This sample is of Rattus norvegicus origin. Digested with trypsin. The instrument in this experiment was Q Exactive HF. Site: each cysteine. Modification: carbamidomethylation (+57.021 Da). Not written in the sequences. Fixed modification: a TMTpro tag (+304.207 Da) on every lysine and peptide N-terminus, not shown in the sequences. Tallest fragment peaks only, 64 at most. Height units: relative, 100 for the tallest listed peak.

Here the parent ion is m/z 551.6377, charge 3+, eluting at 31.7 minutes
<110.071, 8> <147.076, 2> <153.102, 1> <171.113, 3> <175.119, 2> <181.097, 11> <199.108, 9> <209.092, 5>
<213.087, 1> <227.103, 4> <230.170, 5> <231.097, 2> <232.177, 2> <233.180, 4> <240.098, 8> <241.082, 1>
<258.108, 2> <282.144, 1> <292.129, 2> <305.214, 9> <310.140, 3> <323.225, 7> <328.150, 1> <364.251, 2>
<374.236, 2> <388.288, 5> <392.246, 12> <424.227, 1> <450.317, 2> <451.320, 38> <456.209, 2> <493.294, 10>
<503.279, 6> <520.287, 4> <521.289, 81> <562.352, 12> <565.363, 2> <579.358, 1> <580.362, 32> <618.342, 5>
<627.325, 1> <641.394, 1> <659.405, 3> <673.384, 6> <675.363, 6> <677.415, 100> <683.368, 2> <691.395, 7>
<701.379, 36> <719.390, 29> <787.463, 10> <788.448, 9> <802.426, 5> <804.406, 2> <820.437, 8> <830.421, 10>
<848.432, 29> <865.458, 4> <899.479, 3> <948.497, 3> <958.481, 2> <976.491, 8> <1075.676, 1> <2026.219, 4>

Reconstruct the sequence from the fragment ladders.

The precursor appears at m/z 551.6377 with charge 3+; its neutral mass is 1651.891 Da.

Take water plus a proton (19.018) as the start and read the y series from the C-terminus:
y1 451.320: +432.302 = K(+304.21)
y2 580.362: +129.042 = E
y3 677.415: +97.053 = P
Final y -> MH+: 975.48 = a gap, not read here

b series, N-terminal end first, starting from the mass of a proton (1.007):
b1 392.246: +391.239 = S with the terminal +304.21
b2 521.289: +129.043 = E
b3 618.342: +97.053 = P
b4 719.390: +101.048 = T
b5 848.432: +129.042 = E
b6 976.491: +128.059 = Q
MH+ minus water minus the last b ion: 658.40 = a gap, not read here

The peptide in the match is SEPTEQPEK, at 1651.891 Da by calculation.

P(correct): 99%
Fragment annotation: 451.320 y1, 580.362 y2, 677.415 y3, 392.246 b1, 521.289 b2, 618.342 b3, 719.390 b4, 848.432 b5, 976.491 b6, 562.352 y2-H2O, 659.405 y3-H2O, 787.463 y4-H2O, 788.448 y4-NH3, 503.279 b2-H2O, 701.379 b4-H2O, 830.421 b5-H2O, 958.481 b6-H2O, 364.251 a1, 493.294 a2, 691.395 a4, 820.437 a5, 948.497 a6, 171.113 int(PT-CO), 181.097 int(PT-H2O), 199.108 int(PT), 209.092 int(EP-H2O), 213.087 int(TE-H2O), 227.103 int(EP), 231.097 int(TE), 240.098 int(EQ-H2O), 258.108 int(EQ), 310.140 int(EPT-H2O), 328.150 int(EPT), 456.209 int(PTEQ), 305.214 whole tag